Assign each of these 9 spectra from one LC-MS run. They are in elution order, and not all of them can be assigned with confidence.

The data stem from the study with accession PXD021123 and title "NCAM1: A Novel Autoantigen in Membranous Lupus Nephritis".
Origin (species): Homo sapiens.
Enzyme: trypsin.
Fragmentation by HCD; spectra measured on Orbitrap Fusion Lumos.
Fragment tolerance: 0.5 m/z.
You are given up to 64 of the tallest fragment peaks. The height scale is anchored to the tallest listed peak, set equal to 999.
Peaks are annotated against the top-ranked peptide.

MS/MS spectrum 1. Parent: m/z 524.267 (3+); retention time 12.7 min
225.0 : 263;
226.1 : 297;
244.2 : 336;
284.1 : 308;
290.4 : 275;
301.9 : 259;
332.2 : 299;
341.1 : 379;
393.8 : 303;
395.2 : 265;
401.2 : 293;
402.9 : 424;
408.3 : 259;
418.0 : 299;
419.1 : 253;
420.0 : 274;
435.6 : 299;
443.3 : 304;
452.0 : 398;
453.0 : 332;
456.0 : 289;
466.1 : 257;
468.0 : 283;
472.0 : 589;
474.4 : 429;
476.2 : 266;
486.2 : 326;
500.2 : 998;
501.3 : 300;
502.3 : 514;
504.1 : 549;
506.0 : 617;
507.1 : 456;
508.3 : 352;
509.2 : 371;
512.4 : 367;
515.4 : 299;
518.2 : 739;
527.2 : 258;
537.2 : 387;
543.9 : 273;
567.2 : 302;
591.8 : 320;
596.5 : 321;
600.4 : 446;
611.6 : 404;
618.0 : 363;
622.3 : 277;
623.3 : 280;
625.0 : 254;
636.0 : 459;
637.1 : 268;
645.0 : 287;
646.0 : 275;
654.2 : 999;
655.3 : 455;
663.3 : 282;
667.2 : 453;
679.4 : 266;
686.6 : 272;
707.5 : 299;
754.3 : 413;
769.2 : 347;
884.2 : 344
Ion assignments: 504.1 (y5) | 667.2 (y6 +Y) | 754.3 (y7 +S) | 636.0 (y12 2+) | 500.2 (b5) | 654.2 (b7 +PG) | 527.2 (y10-H2O 2+) | 226.1 (b2-H2O) | 518.2 (precursor-H2O 3+) | 501.3 (b5 M+1) | 655.3 (b7 M+1)
Sequences that fit:
- K[Methyl]TGQAPGYSYTAANK - 80%

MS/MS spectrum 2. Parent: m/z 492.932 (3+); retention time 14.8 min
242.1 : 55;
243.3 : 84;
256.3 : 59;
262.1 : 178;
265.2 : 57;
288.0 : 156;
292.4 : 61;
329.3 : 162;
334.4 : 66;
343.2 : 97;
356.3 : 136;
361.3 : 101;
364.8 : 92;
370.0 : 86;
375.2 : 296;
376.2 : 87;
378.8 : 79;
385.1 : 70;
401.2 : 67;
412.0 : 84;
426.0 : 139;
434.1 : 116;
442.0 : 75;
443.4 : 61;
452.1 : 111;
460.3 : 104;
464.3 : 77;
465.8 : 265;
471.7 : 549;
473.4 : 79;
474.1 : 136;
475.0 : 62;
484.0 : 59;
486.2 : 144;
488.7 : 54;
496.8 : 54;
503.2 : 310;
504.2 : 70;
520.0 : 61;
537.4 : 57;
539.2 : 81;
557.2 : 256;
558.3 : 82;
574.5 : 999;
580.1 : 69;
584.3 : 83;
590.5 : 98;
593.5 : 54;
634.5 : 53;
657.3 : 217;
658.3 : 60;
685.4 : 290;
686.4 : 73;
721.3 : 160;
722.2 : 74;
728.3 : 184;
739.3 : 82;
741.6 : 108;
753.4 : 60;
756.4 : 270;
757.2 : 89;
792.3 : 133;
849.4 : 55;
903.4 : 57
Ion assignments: 262.1 (y2 +SR) | 375.2 (y3 +L) | 503.2 (y4 +Q) | 574.5 (y5 +A) | 721.3 (y6 +M[Oxidation]) | 361.3 (y6 2+) | 792.3 (y7 +A) | 256.3 (b2 +IK[Methyl]) | 385.1 (b3 +E) | 486.2 (b4 +T) | 685.4 (b6 +AQ) | 343.2 (b6 2+) | 756.4 (b7 +A) | 378.8 (b7 2+) | 903.4 (b8 +M[Oxidation]) | 539.2 (b5-H2O) | 557.2 (b5 or y5-NH3) | 376.2 (y3 M+1) | 504.2 (y4 M+1) | 686.4 (b6 M+1) | 722.2 (y6 M+1) | 757.2 (b7 M+1)
Sequences that fit:
- IK[Methyl]ETAQAM[Oxidation]AQLSR - 65%
- IKE[Methyl]TAQAM[Oxidation]AQLSR - 20%

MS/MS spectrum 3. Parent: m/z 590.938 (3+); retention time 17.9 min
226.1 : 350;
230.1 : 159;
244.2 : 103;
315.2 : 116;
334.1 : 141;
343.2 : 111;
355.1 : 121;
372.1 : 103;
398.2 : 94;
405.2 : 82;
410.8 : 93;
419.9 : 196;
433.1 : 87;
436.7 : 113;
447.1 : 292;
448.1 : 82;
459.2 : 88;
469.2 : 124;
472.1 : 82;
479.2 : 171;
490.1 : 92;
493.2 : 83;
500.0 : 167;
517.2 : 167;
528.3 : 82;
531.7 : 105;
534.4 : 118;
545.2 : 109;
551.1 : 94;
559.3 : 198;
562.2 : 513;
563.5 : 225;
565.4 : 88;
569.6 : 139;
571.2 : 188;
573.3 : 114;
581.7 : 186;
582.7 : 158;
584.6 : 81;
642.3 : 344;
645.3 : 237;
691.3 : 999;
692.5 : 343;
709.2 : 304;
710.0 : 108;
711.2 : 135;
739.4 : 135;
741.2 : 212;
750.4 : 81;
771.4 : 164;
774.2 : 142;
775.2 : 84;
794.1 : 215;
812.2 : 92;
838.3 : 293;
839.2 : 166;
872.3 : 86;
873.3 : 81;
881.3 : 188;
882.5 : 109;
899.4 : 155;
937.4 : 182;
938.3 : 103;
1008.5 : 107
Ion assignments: 447.1 (y4) | 562.2 (y5 +D) | 709.2 (y6 +M[Oxidation]) | 872.3 (y7 +Y) | 436.7 (y7 2+) | 771.4 (y13 2+) | 230.1 (b2 +DN) | 469.2 (b4 +PK[Methyl]) | 711.2 (b6 +IE) | 812.2 (b7 +T) | 899.4 (b8 +S) | 531.7 (b9 2+ +Y) | 691.3 (b12 2+ +M[Oxidation]DG) | 372.1 (y3-H2O) | 448.1 (y4 M+1) | 710.0 (y6 M+1)
Sequences that fit:
- DNPK[Methyl]IETSYM[Oxidation]DGTNR - 80%

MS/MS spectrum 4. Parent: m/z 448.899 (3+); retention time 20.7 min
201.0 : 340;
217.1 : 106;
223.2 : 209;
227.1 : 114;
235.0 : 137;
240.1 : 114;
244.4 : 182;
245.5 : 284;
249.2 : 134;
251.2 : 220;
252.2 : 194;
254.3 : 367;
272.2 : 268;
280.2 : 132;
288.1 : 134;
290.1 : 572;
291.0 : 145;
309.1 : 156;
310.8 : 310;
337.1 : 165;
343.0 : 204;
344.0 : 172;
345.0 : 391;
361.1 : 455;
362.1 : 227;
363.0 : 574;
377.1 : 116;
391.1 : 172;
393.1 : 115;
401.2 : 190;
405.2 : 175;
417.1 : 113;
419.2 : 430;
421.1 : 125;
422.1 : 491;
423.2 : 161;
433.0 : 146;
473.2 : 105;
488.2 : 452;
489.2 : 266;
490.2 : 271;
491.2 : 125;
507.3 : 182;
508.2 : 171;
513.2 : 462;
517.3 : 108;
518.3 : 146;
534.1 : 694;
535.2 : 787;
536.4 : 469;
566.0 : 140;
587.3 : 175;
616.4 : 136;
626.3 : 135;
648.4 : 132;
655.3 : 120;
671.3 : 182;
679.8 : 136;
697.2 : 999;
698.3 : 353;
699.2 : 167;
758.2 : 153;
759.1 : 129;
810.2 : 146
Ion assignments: 290.1 (y2 +E[Methyl]K) | 419.2 (y3 +E) | 534.1 (y4 +D) | 697.2 (y5 +Y) | 616.4 (y10 2+) | 422.1 (b4) | 535.2 (b5 +I) | 648.4 (b6 +L) | 337.1 (a3) | 423.2 (b4 M+1) | 698.3 (y5 M+1)
Sequences that fit:
- INHGILYDEE[Methyl]K - 65%
- INHGILYDEEK[Methyl] - 20%

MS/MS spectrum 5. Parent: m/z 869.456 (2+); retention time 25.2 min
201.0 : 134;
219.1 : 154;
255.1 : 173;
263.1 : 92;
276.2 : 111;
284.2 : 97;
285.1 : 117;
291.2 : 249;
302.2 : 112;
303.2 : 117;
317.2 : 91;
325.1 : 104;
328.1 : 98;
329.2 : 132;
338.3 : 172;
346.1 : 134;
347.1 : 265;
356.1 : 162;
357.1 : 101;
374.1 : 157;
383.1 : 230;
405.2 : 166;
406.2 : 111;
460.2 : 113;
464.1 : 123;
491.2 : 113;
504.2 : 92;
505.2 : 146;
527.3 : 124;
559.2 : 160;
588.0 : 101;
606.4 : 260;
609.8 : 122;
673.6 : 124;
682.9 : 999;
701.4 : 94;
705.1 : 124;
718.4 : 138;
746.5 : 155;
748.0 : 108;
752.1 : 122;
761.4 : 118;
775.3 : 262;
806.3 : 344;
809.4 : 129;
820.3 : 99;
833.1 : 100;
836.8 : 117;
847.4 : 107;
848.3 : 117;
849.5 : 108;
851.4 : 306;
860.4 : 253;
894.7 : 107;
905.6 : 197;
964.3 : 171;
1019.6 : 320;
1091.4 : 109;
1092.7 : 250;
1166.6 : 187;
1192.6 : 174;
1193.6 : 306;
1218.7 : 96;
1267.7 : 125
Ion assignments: nothing assigned
Sequences that fit: no reliable match

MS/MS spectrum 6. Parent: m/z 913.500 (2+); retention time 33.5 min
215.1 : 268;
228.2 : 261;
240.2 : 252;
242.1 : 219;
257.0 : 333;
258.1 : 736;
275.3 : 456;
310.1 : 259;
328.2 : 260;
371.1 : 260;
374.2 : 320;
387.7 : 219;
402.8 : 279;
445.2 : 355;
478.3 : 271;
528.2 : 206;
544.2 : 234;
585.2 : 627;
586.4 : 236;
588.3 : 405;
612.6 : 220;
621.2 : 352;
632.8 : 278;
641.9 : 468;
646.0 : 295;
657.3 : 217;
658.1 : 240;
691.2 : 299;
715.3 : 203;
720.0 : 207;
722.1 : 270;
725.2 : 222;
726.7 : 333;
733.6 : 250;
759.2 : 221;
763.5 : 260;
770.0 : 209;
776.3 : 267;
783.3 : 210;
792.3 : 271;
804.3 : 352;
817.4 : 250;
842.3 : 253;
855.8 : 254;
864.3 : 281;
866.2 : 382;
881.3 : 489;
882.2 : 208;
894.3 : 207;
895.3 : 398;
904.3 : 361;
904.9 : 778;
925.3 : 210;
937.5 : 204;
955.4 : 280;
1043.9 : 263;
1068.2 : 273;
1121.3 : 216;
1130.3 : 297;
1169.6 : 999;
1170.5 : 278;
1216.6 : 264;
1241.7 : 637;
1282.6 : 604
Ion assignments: 275.3 (y2 +QK) | 374.2 (y3 +V) | 445.2 (y4 +A) | 657.3 (y6 +IV) | 1241.7 (y11) | 215.1 (b2 +DV) | 328.2 (b3 +L) | 585.2 (b5 +QE) | 1169.6 (b10) | 1282.6 (b11 +I) | 641.9 (b11 2+) | 258.1 (y2-NH3) | 310.1 (b3-H2O) | 904.9 (precursor-H2O 2+) | 586.4 (b5 M+1) | 1170.5 (b10 M+1)
Sequences that fit:
- DVLQEPK[Methyl]TEDIVAVQK - 60%
- DVLQEPKTE[Methyl]DIVAVQK - 15%
- DVLQEPKTED[Methyl]IVAVQK - 10%

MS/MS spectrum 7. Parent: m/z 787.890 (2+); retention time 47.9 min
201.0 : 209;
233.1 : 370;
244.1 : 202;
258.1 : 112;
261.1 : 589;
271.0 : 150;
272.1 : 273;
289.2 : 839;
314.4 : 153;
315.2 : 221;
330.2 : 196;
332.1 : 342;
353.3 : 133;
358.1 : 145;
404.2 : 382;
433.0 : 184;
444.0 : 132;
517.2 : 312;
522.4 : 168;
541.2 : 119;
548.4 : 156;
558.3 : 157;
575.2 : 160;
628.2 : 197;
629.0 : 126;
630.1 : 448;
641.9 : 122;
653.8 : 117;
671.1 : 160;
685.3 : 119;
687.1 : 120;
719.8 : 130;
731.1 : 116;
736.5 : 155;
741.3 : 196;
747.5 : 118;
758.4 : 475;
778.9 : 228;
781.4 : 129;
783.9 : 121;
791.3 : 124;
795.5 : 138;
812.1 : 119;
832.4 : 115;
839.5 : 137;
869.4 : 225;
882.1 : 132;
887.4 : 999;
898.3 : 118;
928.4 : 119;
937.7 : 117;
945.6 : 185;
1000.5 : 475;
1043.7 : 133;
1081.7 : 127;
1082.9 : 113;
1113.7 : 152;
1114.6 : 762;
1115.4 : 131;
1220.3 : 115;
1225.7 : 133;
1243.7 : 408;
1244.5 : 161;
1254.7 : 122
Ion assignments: nothing assigned
Sequences that fit: unknown

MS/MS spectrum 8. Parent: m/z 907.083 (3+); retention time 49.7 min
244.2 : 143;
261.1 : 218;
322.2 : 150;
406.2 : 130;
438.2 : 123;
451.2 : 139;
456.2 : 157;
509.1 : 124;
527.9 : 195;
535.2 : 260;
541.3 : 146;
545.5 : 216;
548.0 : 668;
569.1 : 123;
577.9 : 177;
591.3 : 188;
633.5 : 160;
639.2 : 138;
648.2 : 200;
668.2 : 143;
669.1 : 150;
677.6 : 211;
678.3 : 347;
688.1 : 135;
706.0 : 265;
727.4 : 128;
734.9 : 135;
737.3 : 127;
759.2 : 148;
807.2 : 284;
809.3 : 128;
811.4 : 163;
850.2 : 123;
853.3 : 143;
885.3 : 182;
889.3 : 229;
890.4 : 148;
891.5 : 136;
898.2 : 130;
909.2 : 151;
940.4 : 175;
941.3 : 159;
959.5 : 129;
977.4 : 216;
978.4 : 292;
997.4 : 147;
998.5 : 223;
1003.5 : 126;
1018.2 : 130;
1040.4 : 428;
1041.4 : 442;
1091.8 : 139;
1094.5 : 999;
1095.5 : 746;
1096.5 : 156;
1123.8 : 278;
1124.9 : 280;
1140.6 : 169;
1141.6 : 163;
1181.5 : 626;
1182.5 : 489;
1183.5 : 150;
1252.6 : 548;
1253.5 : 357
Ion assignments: 322.2 (y2 +FR) | 451.2 (y3 +E) | 853.3 (y6 +C[Carbamidomethyl]LE) | 1094.5 (y9 +PGS) | 548.0 (y9 2+) | 1181.5 (y10 +S) | 591.3 (y10 2+) | 1252.6 (y11 +A) | 998.5 (y19 2+) | 261.1 (b2 +IM[Oxidation]) | 509.1 (b4 +FT) | 633.5 (b13-H2O 2+) | 811.4 (b8 or y15 2+) | 940.4 (y7 or b9) | 997.4 (y8 or b10) | 1095.5 (y9 M+1) | 1182.5 (y10 M+1) | 1253.5 (y11 M+1)
Sequences that fit:
- IM[Oxidation]FTSAGSEGTGQALASPGSC[Carbamidomethyl]LEEFR - 90%
Modified residues: oxidation on M2 and carbamidomethylation on C21; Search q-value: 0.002

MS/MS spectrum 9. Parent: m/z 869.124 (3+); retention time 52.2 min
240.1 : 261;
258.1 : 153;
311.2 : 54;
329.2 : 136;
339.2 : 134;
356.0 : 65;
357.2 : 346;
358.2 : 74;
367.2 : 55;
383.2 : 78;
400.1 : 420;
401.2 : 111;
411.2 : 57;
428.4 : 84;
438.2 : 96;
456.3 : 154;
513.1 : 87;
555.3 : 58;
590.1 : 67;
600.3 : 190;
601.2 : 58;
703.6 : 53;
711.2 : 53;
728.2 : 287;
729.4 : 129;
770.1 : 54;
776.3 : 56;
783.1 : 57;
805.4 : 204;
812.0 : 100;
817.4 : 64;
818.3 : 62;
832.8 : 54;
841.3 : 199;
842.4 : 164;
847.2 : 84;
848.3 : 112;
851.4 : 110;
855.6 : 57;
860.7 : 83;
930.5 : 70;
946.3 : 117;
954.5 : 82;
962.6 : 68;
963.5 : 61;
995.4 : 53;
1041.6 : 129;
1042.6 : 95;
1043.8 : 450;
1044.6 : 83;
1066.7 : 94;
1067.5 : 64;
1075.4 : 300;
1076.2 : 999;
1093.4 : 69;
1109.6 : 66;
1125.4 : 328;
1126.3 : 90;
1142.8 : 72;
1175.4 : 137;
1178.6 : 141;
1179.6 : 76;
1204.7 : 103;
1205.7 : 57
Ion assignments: 400.1 (y3 +PQR) | 600.3 (y5 +SI) | 841.3 (y7 +LQ) | 954.5 (y8 +I) | 1041.6 (y9 +S) | 1204.7 (y10 +Y) | 962.6 (y16 2+) | 1075.4 (y18 2+ +PE) | 1125.4 (y19 2+ +V) | 258.1 (b3 +ASV) | 357.2 (b4 +V) | 456.3 (b5 +V) | 383.2 (y3-NH3) | 1066.7 (y18-H2O 2+) | 240.1 (b3-H2O) | 339.2 (b4-H2O) | 438.2 (b5-H2O) | 817.4 (b15-H2O 2+) | 930.5 (b17-H2O 2+) | 329.2 (a4) | 358.2 (b4 M+1) | 401.2 (y3 M+1) | 601.2 (y5 M+1) | 1042.6 (y9 M+1) | 1205.7 (y10 M+1)
Sequences that fit:
- ASVVVPEEK[Methyl]M[Oxidation]SDVYSILQSIPQR - 55%
- ASVVVPEE[Methyl]KM[Oxidation]SDVYSILQSIPQR - 15%
- ASVVVPEEKM[Oxidation]SD[Methyl]VYSILQSIPQR - 15%